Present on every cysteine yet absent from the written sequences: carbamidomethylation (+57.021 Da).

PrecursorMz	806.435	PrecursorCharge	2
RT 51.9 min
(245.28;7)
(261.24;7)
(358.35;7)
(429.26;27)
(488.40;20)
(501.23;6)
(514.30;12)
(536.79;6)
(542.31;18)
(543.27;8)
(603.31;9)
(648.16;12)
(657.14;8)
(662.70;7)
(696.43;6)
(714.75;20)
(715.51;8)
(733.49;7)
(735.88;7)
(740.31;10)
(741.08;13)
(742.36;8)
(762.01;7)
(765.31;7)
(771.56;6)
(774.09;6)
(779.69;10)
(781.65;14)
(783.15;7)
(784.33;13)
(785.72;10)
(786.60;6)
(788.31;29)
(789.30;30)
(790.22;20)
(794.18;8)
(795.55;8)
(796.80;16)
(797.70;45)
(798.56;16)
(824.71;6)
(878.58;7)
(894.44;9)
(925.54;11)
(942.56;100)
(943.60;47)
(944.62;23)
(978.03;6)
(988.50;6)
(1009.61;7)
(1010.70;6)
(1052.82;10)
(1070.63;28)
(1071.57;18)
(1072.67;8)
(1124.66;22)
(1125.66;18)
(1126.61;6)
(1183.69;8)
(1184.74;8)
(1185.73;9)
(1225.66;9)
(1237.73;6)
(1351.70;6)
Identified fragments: 261.24 [y(2)], 488.40 [y(4)], 603.31 [y(5)], 942.56 [y(8)], 1070.63 [y(9)], 1183.69 [y(10)], 657.14 [y(11)++], 714.75 [y(12)++], 429.26 [b(4)], 542.31 [b(5)], 1009.61 [b(9)], 1124.66 [b(10)], 1237.73 [b(11)], 1351.70 [b(12)], 733.49 [b(13)++], 925.54 [y(8)-NH3], 762.01 [y(13)-H2O++], 514.30 [a(5)], 797.70 [precursor-H2O++], 543.27 [b(5) M+1], 943.60 [y(8) M+1], 1071.57 [y(9) M+1], 1125.66 [b(10) M+1], 1184.74 [y(10) M+1]
Candidate: ALDEIKPLEDLNNK, probability 0.99
Formula: C70H118N18O25
Intensity explained: 53%
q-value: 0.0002
Source protein: Sodium channel protein type 2 subunit alpha (Scn2a, B1AWN6)
Organism: Mus musculus
Observed mass: 1610.855 Da
Stretches of unproven order: A1-L2, P7-E9

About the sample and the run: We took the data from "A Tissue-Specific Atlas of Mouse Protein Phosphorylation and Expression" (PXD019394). This sample is of Mus musculus origin. Recorded for this sample: run type: fraction series; material: brain; extract: whole proteome, in-gel tryptic digest; fraction: 2. The sample was digested using trypsin. Recorded with CID fragmentation (instrument: LTQ Orbitrap). Fragment tolerance: 0.5 m/z.